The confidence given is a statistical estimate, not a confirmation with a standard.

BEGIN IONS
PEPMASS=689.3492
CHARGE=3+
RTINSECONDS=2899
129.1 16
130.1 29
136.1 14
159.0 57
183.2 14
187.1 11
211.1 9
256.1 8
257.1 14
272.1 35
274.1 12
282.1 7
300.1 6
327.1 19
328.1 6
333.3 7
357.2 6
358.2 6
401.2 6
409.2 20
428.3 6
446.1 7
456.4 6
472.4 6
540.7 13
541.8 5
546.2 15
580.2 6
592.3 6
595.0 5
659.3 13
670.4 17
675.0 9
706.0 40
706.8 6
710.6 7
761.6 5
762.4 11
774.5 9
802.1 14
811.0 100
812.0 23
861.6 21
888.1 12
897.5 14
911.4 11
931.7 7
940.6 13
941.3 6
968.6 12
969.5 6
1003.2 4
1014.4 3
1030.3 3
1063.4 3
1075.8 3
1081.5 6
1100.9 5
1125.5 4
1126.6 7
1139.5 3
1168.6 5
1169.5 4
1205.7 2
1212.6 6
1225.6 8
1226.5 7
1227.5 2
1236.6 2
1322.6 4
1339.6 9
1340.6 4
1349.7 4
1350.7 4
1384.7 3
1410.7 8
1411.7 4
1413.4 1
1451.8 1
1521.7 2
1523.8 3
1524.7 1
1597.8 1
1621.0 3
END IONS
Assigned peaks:
897.5	y10+
592.3	y13++ +KTG
762.4	y17++
670.4	y22+++
300.1	b3+ +GEI
357.2	b4+ +G
1168.6	b13+
1621.0	b18+
811.0	b18++
129.1	y1-H2O+
130.1	y1-NH3+
282.1	b3-H2O+
802.1	b18-H2O++
159.0	a2+
272.1	a3+
187.1	b2+ or y2-NH3+
1169.5	b13+ M+1
Sequence: GEIGGEGQPGKTGPVGAQGSPGK as its M+1 isotope
How sure: 35%
Alternatives: EGAVGPM(ox)GIVGPTGNLGPVGDR (25%); other (40%)
Different peptides fit this precursor.

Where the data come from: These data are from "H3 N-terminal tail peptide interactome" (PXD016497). The biological material was derived from Xenopus laevis. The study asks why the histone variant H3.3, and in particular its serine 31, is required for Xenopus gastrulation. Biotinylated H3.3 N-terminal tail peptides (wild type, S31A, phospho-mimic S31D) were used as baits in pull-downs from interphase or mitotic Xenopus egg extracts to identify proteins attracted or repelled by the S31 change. The sample: material: egg extract; extract: biotinylated H3.3 N-terminal tail peptide pull-down, streptavidin beads. Peptides were produced with trypsin as the protease. MS2 spectra: HCD, acquired on Orbitrap Fusion. Low-resolution MS/MS; allow 0.5 m/z on fragment masses.